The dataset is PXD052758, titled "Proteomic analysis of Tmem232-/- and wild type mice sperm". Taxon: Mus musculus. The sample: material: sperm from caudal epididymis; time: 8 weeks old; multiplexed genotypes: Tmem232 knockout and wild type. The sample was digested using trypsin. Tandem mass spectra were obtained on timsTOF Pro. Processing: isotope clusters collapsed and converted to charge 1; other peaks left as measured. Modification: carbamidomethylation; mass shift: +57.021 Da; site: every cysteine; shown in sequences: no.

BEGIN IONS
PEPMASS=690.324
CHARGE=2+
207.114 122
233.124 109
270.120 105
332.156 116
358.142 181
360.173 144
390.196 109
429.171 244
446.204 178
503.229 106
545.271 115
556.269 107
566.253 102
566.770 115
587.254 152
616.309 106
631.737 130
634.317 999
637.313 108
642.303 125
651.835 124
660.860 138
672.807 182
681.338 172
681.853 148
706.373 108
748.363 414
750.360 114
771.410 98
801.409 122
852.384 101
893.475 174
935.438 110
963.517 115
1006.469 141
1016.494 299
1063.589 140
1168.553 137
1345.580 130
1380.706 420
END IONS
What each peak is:
390.196 → y4+
634.317 → y6+
748.363 → y7+
1168.553 → y10+
446.204 → b4+
616.309 → y6-H2O+
358.142 → b3-NH3+
429.171 → b4-NH3+
Best candidate: NPYAWNPFADGK
Confidence: 90%
Modified residues: none; Molecular formula: C65H86N16O18; Theoretical neutral mass: 1378.6306 Da; Share of listed intensity explained: 35%; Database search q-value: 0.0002; Protein: Phospholipid-transporting ATPase IK (Atp8b3, Q6UQ17); Protein positions: 442-453; Protein's organism: Mus musculus